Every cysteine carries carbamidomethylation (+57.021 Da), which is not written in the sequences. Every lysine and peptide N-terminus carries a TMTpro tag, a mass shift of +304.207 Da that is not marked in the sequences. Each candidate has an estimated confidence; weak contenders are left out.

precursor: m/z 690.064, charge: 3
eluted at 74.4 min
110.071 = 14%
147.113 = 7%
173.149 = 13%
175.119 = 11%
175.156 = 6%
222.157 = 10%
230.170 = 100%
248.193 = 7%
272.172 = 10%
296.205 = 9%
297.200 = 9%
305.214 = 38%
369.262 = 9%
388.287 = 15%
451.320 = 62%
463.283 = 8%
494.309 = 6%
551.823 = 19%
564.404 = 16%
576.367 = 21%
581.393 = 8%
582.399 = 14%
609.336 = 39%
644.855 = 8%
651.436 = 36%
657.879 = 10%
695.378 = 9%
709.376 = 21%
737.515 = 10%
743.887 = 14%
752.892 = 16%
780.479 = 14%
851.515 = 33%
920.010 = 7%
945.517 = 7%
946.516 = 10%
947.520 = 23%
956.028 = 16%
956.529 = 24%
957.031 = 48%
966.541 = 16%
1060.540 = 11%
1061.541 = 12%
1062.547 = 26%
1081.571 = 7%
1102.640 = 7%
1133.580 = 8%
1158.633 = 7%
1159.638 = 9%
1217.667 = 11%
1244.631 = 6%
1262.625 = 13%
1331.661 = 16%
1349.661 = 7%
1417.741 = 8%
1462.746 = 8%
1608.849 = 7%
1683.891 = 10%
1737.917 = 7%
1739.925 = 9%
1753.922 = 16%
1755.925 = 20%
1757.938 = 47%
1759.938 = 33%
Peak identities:
451.320 y1
609.336 b5++
305.214 whole tag
651.436 y3
851.515 y5
709.376 b7++
551.823 b4++
966.541 y6
1331.661 y9
752.892 b8++
564.404 y2
743.887 b8-H2O++
780.479 y4
1217.667 b5
737.515 b1
369.262 b1++
644.855 b6++
1417.741 b7
1081.571 y7
1102.640 b4
1244.631 y8
494.309 b3++
Best hit: KSYDDAESLK
Confidence: firm, 99%
Modifications: only the fixed ones | Molecular formula: C73[13C]21H153N15[15N]6O29 | Matched intensity: 38% | Cleavages seen: 9 of 9 | From protein: DNA topoisomerase 2-beta (TOP2B, Q02880) | Measured neutral mass: 2067.170 Da

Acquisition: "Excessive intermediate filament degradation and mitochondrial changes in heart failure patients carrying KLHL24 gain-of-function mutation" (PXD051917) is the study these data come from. This one is from Homo sapiens. Enzyme: trypsin. Instrument: Orbitrap Exploris 480; fragmentation: HCD.